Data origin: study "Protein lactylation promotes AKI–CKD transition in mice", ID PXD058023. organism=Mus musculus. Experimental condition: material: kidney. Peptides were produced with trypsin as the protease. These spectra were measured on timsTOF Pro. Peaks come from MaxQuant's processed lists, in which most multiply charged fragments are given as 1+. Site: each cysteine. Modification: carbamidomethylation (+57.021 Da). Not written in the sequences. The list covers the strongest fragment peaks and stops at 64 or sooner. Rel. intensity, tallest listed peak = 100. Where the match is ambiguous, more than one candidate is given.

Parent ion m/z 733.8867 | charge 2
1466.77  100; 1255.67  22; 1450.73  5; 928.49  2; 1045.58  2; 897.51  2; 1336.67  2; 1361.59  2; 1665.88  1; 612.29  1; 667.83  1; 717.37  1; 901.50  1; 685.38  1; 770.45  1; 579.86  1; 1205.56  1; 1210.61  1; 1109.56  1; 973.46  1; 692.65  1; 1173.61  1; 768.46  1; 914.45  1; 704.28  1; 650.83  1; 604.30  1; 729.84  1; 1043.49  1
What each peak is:
mz,ion
768.46,y5
897.51,y6
1255.67,y9
1173.61,b9
1043.49,b8-NH3
1466.77,parent
Top candidate: PNPNFEK(+86.04)FLFK - 0.35 / anything else - 0.65